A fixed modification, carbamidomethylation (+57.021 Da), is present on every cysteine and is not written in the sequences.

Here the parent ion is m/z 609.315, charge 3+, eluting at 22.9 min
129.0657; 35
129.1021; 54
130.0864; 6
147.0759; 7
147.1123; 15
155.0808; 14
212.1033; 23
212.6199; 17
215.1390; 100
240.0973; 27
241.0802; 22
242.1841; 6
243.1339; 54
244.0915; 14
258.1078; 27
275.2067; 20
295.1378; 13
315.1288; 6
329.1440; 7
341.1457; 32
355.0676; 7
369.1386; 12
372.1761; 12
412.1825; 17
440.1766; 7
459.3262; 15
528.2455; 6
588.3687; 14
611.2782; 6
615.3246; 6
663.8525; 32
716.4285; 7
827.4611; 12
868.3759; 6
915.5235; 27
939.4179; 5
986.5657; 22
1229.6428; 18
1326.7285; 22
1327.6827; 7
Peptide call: LEEQPGGEAEQQAALKK
ID confidence: 0.99
PTMs: none
Calculated monoisotopic mass: 1824.9218 Da
Bond coverage: 9 of 16
Observed mass: 1824.923 Da
Residues the ladder does not order: L1-E2, G6-E8, E10-A13, A14-L15
Assignments: 129.1021 (y1-H2O); 130.0864 (y1-NH3); 147.1123 (y1); 155.0808 (internal-PG); 212.1033 (internal-PGG); 215.1390 (a2); 240.0973 (internal-EQ-H2O); 242.1841 (internal-LK); 243.1339 (b2); 244.0915 (internal-GGE); 258.1078 (internal-EQ); 275.2067 (y2); 315.1288 (internal-GGEA); 329.1440 (internal-AEQ); 341.1457 (internal-PGGE); 372.1761 (b3); 412.1825 (internal-EQPG); 459.3262 (y4); 615.3246 (y12++); 663.8525 (y13++); 915.5235 (y8); 986.5657 (y9); 1229.6428 (y12)

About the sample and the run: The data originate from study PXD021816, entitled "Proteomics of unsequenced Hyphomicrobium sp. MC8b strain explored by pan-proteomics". Origin (species): Hyphomicrobium sp. MC8b. Recorded for this sample: strain: MC8b; material: cells; medium: mineral minimal medium; time: exponential phase; genome: PRJEB40967. Protease used: trypsin. The spectra were recorded on Q Exactive HF.